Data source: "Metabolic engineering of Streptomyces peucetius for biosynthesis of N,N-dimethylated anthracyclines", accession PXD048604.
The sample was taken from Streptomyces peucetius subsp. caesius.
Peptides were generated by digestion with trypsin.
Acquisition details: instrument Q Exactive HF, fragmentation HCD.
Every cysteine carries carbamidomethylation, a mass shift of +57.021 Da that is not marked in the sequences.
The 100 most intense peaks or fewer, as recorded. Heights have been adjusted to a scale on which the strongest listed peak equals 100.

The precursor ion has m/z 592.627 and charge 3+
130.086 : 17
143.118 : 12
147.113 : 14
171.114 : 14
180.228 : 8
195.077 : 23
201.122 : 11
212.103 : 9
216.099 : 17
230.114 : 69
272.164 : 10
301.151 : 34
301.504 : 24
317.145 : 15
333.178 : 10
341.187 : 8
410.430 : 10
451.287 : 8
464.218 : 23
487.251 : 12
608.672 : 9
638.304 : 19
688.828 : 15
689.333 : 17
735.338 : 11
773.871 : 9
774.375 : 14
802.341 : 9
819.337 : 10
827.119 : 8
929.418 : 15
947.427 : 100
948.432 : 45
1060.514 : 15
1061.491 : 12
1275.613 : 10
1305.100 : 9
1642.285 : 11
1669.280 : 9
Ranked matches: {"TQAVTSQIPDRDMGEK": "99%"}
Mods: none | Molecular formula: C72H122N22O28S | Calculated mass: 1774.8520 Da | Share of listed intensity explained: 74% | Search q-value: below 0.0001 | Observed mass: 1774.859 Da | Stretches of unproven order: T1-Q2, S6-Q7, P9-D10, R11-D12, G14-E15
Fragment matches: 130.086 [y1-NH3+] | 143.118 [AV-CO internal] | 147.113 [y1+] | 171.114 [AV internal] | 201.122 [VT internal] | 212.103 [b2-H2O+] | 216.099 [SQ internal] | 230.114 [b2+] | 301.151 [b3+] | 317.145 [TSQ internal] | 333.178 [y3+] | 464.218 [y4+] | 638.304 [y11++] | 688.828 [y12++] | 689.333 [y12++ 13C] | 735.338 [y6+] | 773.871 [y14++] | 774.375 [y14++ 13C] | 929.418 [y8-H2O+] | 947.427 [y8+] | 948.432 [y8+ 13C] | 1060.514 [y9+] | 1275.613 [y11+]